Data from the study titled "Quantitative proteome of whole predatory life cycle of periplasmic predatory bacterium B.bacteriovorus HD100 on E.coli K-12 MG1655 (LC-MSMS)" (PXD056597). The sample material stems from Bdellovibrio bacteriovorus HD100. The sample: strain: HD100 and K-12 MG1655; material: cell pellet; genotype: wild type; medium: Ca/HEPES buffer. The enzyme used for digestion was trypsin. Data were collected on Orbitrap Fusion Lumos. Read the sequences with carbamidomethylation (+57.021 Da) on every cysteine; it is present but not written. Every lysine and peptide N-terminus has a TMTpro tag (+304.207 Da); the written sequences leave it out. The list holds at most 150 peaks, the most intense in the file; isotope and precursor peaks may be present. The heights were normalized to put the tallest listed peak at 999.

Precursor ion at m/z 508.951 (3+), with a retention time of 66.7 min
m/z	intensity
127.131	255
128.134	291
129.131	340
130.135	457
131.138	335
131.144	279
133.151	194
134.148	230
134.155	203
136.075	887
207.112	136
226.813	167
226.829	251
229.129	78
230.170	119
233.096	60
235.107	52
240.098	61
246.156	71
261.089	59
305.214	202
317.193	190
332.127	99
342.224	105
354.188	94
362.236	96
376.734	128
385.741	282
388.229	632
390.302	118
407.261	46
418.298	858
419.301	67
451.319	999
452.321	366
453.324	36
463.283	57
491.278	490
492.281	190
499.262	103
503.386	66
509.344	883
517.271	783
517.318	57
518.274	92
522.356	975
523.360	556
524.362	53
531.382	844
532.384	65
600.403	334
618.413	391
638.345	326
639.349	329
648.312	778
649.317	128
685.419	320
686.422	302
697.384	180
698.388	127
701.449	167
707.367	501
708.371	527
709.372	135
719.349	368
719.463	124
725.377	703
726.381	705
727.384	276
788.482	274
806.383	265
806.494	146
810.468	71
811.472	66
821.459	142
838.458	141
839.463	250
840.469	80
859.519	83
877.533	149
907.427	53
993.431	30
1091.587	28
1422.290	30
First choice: LLSTSAMEAAAR (0.99)
Mods: only the fixed ones; Matched intensity: 45%; Backbone bonds with an ion: 10 of 11; Protein: Methyl-accepting chemotaxis protein (trg, Q6MJZ4); Species: Bdellovibrio bacteriovorus; Neutral mass: 1523.831 Da; Stretches of unproven order: A11-R12
Explained peaks:
ion	m/z
y2	246.156
y3	317.193
y4	388.229
y5	517.271
y6	648.312
y7	719.349
y8	806.383
y9	907.427
b1	418.298
b2	531.382
b3	618.413
b4	719.463
b5	806.494
b6	877.533
y2-NH3	229.129
y5-H2O	499.262
b3-H2O	600.403
b4-H2O	701.449
b5-H2O	788.482
b6-H2O	859.519
a1	390.302
a2	503.386
int ME-CO	233.096
int ME	261.089
int AME	332.127
cleaved tag	305.214
reporter ion	127.131
reporter ion	128.134
reporter ion	129.131
reporter ion	130.135
reporter ion	131.138
reporter ion	131.144
reporter ion	133.151
reporter ion	134.148
reporter ion	134.155
b1 13C	419.301
y5 13C	518.274
b2 13C	532.384
y6 13C	649.317
Likely interfering peptide: GEFSIYAK [z=3] - y1 451.319, b2 491.278, y2 522.356, b3 638.345, y3 685.419, b4 725.377, b5 838.458